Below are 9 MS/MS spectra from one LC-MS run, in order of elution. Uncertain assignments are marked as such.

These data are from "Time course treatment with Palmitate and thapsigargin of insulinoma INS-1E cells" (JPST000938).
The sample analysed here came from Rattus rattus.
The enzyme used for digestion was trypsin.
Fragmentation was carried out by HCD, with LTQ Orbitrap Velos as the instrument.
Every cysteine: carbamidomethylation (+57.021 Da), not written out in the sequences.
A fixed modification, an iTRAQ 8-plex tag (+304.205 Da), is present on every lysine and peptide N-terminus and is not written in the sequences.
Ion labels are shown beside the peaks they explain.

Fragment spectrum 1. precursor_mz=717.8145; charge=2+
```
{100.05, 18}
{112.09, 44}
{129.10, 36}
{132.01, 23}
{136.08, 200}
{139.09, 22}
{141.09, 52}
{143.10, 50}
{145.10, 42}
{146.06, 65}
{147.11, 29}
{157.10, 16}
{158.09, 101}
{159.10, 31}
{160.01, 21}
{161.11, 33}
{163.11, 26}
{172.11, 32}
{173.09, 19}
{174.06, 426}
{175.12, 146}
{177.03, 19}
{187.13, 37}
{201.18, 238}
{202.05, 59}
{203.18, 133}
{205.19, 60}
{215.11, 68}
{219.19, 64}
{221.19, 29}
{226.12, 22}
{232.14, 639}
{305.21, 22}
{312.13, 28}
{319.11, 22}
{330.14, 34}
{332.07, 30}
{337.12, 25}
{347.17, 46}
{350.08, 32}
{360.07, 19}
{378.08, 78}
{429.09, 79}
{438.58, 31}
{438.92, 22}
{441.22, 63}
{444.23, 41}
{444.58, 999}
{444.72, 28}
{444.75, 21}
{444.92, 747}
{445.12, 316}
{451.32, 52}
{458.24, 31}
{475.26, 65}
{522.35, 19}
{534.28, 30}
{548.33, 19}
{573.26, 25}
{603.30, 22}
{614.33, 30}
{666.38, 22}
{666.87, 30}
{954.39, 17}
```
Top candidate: no peptide assigned

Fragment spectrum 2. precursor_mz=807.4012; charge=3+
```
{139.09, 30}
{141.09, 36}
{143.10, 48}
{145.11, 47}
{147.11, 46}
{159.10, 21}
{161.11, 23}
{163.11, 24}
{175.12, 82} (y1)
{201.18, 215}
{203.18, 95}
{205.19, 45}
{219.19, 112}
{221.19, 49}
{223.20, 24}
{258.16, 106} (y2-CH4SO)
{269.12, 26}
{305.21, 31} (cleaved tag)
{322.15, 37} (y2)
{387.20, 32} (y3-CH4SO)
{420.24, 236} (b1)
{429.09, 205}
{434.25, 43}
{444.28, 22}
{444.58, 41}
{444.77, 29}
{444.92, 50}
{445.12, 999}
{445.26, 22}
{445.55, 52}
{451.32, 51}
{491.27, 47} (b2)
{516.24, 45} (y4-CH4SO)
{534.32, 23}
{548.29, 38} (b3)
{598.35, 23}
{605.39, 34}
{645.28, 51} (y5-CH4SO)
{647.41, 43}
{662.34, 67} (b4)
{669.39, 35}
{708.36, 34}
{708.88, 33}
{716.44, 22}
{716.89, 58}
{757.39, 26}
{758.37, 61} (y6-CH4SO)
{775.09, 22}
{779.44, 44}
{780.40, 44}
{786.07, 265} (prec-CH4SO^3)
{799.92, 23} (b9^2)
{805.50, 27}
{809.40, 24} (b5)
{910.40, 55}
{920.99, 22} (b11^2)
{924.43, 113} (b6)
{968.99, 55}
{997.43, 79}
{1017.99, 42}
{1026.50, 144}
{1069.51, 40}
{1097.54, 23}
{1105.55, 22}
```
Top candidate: DAGNFDQNKLEEEM[+15.9949]R (fairly high)
Theoretical neutral mass: 2419.1899 Da | Cleavages seen: 10 of 14 | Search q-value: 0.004 | Residues whose order the peaks leave open: Q7-K9, L10-E11

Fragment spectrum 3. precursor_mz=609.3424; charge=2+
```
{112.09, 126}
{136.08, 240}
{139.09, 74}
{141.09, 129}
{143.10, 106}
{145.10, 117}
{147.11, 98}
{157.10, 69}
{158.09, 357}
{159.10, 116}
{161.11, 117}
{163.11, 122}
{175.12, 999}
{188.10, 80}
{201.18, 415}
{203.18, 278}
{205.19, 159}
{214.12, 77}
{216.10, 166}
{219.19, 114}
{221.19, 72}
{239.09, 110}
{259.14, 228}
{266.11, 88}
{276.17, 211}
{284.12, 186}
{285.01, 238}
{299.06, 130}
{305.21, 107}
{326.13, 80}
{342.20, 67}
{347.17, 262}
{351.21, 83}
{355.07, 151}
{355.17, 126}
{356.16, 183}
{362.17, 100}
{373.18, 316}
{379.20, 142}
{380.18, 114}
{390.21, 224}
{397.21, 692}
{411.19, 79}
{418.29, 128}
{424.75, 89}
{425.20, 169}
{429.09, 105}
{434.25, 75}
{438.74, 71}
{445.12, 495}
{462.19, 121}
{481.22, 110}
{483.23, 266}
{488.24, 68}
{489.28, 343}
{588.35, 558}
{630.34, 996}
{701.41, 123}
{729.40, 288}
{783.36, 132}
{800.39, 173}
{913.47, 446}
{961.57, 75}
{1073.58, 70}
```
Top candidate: no confident match

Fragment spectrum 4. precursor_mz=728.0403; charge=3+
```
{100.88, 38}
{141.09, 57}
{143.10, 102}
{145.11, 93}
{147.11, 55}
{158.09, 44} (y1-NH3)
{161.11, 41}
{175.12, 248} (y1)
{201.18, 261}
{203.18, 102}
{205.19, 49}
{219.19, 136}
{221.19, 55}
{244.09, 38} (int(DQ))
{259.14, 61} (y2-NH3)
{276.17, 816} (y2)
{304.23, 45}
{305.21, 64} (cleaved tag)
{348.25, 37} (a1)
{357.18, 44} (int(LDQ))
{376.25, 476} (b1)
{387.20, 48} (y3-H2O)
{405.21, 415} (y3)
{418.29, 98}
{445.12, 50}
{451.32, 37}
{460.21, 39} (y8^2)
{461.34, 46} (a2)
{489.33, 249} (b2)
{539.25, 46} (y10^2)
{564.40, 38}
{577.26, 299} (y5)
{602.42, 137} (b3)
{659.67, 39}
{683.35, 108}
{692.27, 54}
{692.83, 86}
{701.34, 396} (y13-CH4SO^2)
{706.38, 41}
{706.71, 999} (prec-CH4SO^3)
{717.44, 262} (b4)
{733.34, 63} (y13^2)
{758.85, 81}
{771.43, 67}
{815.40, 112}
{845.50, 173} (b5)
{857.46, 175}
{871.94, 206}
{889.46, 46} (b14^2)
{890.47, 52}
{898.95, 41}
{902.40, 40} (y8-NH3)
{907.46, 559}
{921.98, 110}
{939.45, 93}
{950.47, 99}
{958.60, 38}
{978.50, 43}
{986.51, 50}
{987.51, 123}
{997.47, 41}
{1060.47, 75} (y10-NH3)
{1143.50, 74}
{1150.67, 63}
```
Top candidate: ALLDQLM[+15.9949]GTARDGDETR (high)
Theoretical neutral mass: 2181.1003 Da | Cleavages seen: 11 of 16 | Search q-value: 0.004 | Residues whose order the peaks leave open: L6-M7, G8-T9, A10-D12, G13-D14

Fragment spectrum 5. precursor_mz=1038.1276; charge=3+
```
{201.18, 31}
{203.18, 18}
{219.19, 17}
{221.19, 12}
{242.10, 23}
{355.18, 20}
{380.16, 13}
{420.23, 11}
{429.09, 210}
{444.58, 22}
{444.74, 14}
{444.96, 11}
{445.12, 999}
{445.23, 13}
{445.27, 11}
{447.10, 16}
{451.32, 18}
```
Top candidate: none found

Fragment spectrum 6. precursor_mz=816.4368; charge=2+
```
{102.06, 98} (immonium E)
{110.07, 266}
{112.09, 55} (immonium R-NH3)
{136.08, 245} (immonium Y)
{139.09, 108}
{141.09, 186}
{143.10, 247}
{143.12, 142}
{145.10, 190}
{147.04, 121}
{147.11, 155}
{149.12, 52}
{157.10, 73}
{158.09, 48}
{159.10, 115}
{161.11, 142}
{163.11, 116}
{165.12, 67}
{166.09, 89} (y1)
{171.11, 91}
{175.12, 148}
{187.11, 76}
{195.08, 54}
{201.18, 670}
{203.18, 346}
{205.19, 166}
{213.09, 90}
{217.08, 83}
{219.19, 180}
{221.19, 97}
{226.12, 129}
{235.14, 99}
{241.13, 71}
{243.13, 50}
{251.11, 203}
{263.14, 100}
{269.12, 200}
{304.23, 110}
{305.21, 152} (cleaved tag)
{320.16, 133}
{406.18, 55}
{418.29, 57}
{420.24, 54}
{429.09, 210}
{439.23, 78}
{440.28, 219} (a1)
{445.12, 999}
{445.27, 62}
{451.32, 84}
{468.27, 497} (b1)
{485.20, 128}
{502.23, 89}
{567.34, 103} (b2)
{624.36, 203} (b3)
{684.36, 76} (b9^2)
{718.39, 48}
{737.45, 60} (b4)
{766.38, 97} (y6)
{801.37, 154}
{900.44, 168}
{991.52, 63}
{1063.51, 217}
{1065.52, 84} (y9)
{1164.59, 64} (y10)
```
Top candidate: YVGIERETDVF (fairly high)
Theoretical neutral mass: 1630.8509 Da | Cleavages seen: 7 of 10 | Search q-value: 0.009 | Residues whose order the peaks leave open: R6-D9

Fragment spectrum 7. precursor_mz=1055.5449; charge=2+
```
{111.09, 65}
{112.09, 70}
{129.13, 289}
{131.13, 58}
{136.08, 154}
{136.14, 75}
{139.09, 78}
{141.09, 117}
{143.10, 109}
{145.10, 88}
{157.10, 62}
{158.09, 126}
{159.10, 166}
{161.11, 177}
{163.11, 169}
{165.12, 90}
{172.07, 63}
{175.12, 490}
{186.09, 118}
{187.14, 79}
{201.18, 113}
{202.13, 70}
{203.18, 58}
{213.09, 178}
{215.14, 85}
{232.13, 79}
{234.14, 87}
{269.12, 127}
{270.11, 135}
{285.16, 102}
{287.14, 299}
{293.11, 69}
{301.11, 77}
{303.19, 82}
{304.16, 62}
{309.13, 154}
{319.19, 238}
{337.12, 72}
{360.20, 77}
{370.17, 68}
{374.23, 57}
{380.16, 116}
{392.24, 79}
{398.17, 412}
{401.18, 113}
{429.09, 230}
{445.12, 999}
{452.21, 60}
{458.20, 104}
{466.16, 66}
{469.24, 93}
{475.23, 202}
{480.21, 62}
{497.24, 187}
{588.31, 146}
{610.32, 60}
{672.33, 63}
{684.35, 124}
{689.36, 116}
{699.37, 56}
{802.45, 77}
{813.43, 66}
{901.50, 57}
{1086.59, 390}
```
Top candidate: unassigned

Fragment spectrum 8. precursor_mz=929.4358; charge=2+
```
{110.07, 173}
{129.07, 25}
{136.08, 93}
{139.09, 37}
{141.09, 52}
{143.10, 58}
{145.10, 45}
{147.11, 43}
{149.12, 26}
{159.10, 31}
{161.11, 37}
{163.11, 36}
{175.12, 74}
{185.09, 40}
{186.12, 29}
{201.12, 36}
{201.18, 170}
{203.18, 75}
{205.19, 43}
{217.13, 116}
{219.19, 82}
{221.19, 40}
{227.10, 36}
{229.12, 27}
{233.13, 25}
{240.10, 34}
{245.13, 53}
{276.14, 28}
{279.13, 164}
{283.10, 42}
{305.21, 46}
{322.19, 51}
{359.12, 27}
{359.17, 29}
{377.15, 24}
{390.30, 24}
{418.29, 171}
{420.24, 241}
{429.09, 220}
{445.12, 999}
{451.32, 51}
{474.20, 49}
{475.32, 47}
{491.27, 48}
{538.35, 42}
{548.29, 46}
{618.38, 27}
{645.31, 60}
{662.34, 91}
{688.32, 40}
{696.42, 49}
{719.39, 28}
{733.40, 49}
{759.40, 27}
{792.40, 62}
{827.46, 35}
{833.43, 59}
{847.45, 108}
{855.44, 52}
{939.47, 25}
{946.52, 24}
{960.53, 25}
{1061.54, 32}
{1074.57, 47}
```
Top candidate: none found

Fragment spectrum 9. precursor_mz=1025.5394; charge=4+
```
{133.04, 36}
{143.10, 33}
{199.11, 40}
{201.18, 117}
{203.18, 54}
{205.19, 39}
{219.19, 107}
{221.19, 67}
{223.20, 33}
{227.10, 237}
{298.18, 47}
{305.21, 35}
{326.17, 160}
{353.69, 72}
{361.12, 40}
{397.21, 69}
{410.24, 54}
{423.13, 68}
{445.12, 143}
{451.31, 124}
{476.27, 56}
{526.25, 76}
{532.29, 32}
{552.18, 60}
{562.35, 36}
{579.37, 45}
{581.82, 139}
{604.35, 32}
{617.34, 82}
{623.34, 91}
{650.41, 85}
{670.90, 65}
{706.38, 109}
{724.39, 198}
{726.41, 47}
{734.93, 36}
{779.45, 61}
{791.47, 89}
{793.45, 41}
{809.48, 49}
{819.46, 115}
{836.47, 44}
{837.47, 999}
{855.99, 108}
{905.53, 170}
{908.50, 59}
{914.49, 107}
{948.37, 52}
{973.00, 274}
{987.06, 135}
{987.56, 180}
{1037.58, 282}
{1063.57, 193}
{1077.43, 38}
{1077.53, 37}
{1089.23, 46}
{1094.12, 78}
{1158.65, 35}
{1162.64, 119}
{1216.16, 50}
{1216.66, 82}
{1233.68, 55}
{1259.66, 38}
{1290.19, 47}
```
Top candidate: no confident match